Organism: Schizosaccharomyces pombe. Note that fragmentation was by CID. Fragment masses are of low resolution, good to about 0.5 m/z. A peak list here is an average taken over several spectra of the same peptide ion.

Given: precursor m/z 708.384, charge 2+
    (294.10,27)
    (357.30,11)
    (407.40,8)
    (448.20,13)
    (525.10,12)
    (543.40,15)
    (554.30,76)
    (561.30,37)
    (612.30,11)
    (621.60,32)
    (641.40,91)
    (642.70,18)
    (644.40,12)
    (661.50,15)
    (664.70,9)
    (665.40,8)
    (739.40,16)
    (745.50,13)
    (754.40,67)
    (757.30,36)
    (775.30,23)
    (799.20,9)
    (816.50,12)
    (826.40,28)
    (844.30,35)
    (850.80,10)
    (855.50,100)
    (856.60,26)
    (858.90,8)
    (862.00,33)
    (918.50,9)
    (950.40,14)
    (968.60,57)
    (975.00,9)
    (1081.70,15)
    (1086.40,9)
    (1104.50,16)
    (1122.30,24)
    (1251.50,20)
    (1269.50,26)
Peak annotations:
* 294.10 = y2+
* 407.40 = y3+
* 448.20 = b4+
* 543.40 = b5-H2O+
* 554.30 = y4+
* 561.30 = b5+
* 621.60 = y10++
* 641.40 = y5+
* 644.40 = b6-H2O+
* 754.40 = y6+
* 757.30 = b7-H2O+
* 775.30 = b7+
* 844.30 = b8-H2O+
* 855.50 = y7+
* 856.60 = y7+ isotope
* 968.60 = y8+
* 1081.70 = y9+
* 1104.50 = b10-H2O+
* 1122.30 = b10+
* 1251.50 = b11-H2O+
* 1269.50 = b11+
Top candidate: SSC[+57.0215]LLTLSFLFK
Reliability: 99%
PTMs: carbamidomethylation on C3
Calculated mass: 1414.7530 Da
From protein: E3 ubiquitin-protein ligase listerin (rkr1, O74349)
Species: Schizosaccharomyces pombe